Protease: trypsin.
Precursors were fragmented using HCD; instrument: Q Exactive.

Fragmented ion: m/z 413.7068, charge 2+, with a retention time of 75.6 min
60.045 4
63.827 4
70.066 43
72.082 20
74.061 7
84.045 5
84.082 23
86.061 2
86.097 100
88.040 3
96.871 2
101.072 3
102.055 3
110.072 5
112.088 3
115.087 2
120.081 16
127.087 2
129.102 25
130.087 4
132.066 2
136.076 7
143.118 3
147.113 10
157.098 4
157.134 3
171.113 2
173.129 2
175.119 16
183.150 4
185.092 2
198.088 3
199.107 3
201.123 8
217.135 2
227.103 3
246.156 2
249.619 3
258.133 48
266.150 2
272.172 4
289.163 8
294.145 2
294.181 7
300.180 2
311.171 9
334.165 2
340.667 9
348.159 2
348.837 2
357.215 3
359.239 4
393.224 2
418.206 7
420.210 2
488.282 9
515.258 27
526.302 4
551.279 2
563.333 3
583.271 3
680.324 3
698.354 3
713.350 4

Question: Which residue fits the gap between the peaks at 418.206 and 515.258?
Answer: Delta = 97.052; match: proline (P) (residue mass 97.053).

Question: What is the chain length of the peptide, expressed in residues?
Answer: 7 residues long.

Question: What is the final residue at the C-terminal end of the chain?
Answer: It is arginine (R).

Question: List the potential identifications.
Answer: [-17.0265]-QSLPENR (confidence 0.85) / something unlisted (confidence 0.15)

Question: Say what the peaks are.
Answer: 60.05 S immonium, 70.07 P immonium, 84.05 a1, 86.10 L/I immonium, 101.07 Q immonium, 102.06 E immonium, 112.09 R-NH3 immonium, 173.13 int SL-CO, 175.12 y1, 199.11 int PE-CO, 201.12 int SL, 227.10 int PE, 249.62 y4-NH3++, 258.13 y4++, 289.16 y2, 294.15 b3-H2O, 418.21 y3, 515.26 y4, 698.35 y6-NH3